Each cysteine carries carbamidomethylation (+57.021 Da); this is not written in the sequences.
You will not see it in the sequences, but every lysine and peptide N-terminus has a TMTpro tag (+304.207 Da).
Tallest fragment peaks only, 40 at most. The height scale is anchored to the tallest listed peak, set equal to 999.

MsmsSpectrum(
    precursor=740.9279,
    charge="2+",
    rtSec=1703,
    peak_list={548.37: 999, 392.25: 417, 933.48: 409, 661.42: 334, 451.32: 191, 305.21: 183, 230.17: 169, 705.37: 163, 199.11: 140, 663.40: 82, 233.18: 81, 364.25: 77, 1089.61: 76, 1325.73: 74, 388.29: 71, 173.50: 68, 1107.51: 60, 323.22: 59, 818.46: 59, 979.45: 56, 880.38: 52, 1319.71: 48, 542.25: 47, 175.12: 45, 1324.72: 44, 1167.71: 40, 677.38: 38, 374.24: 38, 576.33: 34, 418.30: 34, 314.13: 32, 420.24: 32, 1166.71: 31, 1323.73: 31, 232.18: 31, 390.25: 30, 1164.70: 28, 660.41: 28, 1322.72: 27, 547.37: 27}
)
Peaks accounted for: y_2 at 548.37; b_1 at 392.25; b_6 at 933.48; y_1 at 451.32; tag ion at 305.21; b_4 at 705.37; y_3 at 663.40; a_1 at 364.25; y_7 at 1089.61; b_5 at 818.46; int PSEID at 542.25; a_4 at 677.38; b_3 at 576.33; int PSE at 314.13
Sequence: SPSEIDPK
Est. probability: 99%
Calculated monoisotopic mass: 1479.8430 Da; Mass error: -1.2 ppm

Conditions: The analysed material came from Rattus norvegicus. Conditions of this sample: material: whole brain. Proteins were cut into peptides with trypsin. Spectra were acquired by HCD fragmentation; the instrument was Orbitrap Fusion.